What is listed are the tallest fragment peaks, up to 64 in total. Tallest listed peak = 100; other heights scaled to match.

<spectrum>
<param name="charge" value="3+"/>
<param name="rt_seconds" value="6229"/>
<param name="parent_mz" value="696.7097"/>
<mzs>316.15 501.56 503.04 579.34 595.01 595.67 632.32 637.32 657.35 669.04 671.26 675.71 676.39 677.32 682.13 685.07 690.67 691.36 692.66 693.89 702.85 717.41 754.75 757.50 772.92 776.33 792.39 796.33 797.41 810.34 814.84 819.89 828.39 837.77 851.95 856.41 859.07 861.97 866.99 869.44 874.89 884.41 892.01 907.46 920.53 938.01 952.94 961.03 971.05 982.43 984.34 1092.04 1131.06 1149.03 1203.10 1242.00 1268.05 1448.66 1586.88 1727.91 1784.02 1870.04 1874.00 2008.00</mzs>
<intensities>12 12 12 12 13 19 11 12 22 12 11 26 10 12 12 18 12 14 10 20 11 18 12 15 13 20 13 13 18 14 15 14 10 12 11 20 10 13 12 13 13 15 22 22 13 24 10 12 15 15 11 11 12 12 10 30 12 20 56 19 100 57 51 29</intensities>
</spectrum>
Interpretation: M(ox)ASPVSITWAVRPLTLSSR (0.90)
Intensity explained: 18% | Source protein: Kallikrein-11 (KLK11, Q9UBX7) | Protein positions: 148-166 | Species: Homo sapiens | Measured neutral mass: 2087.107 Da | Order not fixed by the main ion series: P4-V5, S6-I7, T8-P13, L14-R19
Assignments: 676.39: y6, 693.89: y12++, 1586.88: y14, 892.01: y16++, 595.01: y16+++, 1870.04: y17, 971.05: y18++, 861.97: b16-NH3++

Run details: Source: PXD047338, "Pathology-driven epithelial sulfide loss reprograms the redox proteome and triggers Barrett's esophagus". Organism: Homo sapiens. The sample: material: esophageal biopsy. Digestion of the proteins employed trypsin. Spectrometer: timsTOF Pro 2.